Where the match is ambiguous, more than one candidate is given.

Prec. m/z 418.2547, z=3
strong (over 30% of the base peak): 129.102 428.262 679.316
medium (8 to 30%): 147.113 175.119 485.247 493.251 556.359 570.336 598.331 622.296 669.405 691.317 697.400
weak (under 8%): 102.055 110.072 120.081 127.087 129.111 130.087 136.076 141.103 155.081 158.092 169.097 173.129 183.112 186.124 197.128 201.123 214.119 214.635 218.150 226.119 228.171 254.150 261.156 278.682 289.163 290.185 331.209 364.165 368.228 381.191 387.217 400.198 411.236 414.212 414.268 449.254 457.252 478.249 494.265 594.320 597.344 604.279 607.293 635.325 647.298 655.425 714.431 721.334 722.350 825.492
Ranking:
  [+57.0215]-RAEAIVKPGVR, 0.45
  RAE[+57.0215]AIVKPGVR, 0.20
Neutral mass: 1251.742 Da
Matched peaks for the leading candidate:
ion	m/z
imm E	102.055
y1-NH3	158.092
y1	175.119
y4^2	214.635
int. PGV	254.150
y5^2	278.682
y3	331.209
y4-NH3	411.236
b3	414.212
y4	428.262
a4	457.252
b4	485.247
y5	556.359
a5	570.336
b5	598.331
y6	655.425
a6	669.405
b6	697.400
b7	825.492

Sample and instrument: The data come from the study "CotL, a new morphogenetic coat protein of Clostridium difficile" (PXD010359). The specimen is from Clostridioides difficile 630. Sample conditions: strain: 630; material: spores; extract: total spore proteins, urea 8 M. For digestion, trypsin was used. MS instrument: Q Exactive HF | fragmentation: HCD.